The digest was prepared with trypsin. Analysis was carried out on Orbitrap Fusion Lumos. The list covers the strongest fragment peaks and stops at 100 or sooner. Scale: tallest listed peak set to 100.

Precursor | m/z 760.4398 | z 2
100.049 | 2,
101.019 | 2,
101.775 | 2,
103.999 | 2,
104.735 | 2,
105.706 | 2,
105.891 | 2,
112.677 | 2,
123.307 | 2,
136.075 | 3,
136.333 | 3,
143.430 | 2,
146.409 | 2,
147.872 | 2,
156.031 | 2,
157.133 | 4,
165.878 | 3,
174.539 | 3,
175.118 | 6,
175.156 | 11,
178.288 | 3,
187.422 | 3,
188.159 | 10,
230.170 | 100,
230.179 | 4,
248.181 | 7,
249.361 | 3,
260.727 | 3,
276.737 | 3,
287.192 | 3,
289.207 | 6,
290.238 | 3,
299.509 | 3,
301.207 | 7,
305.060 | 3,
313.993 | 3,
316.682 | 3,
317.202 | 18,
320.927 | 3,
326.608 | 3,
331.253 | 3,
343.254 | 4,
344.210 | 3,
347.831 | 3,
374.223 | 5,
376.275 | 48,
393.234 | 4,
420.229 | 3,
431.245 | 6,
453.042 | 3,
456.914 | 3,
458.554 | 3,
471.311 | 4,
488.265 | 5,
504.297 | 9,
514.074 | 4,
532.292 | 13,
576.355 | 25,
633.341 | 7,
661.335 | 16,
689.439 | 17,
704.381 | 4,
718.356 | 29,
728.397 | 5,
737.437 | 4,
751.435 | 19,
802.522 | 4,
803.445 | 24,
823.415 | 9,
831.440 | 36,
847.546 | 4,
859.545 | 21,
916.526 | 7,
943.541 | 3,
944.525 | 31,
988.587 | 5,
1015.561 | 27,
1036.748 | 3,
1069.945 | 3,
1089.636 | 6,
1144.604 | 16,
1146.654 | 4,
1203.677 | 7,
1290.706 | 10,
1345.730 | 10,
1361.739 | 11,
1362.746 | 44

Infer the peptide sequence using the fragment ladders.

For the precursor at m/z 760.4398 in charge state 2+, the neutral mass is 1518.865 Da.

The y series goes from the C-terminus, and its starting value is water plus a proton (19.018):
y1 376.275: +357.257 = K(+229.16)
y3 576.355: +200.080 = perhaps A + E (order unknown)
y4 689.439: +113.084 = L/I
y5 802.522: +113.083 = L/I
y6 859.545: +57.023 = G
y7 988.587: +129.042 = E
y8 1089.636: +101.049 = T
y9 1146.654: +57.018 = G
y10 1203.677: +57.023 = G
From the last y ion to the intact peptide (MH+): 316.20 = S with the terminal +229.16

b series, read from the N-terminus, beginning at a proton (1.007):
b1 317.202: +316.195 = S with the terminal +229.16
b2 374.223: +57.021 = G
b3 431.245: +57.022 = G
b4 532.292: +101.047 = T
b5 661.335: +129.043 = E
b6 718.356: +57.021 = G
b7 831.440: +113.084 = L/I
b8 944.525: +113.085 = L/I
b9 1015.561: +71.036 = A
b10 1144.604: +129.043 = E
Step from the last b ion to MH+ less water: 357.26 = K(+229.16)

Answer: the peptide is [TMT6plex]-SGGTEGLLAEK[TMT6plex], with calculated mass 1518.866 Da. The ladders do not distinguish L from I.

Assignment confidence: firm
Fragment matches:
cleaved tag	230.170
a1	289.207
b1	317.202
b2	374.223
y1	376.275
b3	431.245
a4	504.297
b4	532.292
y3	576.355
a5	633.341
b5	661.335
y4	689.439
b6	718.356
precursor-H2O^2	751.435
y5	802.522
a7	803.445
b7	831.440
y6	859.545
a8	916.526
b8	944.525
y7	988.587
b9	1015.561
y8	1089.636
b10	1144.604
y9	1146.654
y10	1203.677